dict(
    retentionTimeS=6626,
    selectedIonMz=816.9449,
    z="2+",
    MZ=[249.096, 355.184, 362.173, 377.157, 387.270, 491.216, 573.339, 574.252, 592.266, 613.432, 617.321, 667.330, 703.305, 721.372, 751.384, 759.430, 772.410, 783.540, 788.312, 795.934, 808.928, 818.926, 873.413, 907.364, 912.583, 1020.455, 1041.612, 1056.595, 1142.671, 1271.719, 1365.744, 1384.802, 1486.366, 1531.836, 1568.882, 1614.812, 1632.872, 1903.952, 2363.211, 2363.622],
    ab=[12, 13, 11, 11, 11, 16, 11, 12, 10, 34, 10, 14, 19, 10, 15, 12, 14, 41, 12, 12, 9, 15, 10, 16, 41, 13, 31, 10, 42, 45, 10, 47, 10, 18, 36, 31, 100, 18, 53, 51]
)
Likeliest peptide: TM[+15.9949]LETEEGILLLVR
Estimated confidence: almost certain
Modifications: oxidation on M2; Monoisotopic mass: 1631.8804 Da; Mass error: -3.2 ppm; Share of listed intensity explained: 56%; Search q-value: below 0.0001; Source protein: Protein diaphanous homolog 1 (DIAPH1, O60610); Species: Homo sapiens; Observed mass: 1631.875 Da
Labelled peaks:
387.27  y(3)+ +LVR
613.43  y(5)+ +LL
783.54  y(7)+ +GI
912.58  y(8)+ +E
1041.61  y(9)+ +E
1142.67  y(10)+ +T
1271.72  y(11)+ +E
1384.80  y(12)+ +L
1531.84  y(13)+ +M[+15.9949]
362.17  b(3)+ +TM[+15.9949]L
491.22  b(4)+ +E
592.27  b(5)+ +T
907.36  b(8)+ +EEG
1020.46  b(9)+ +I
574.25  b(5)-H2O+
703.31  b(6)-H2O+
1632.87  precursor+

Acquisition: Organism(s): Homo sapiens. The sample: material: esophageal biopsy. Enzyme used for proteolysis: trypsin. Tandem mass spectra were obtained on timsTOF Pro 2.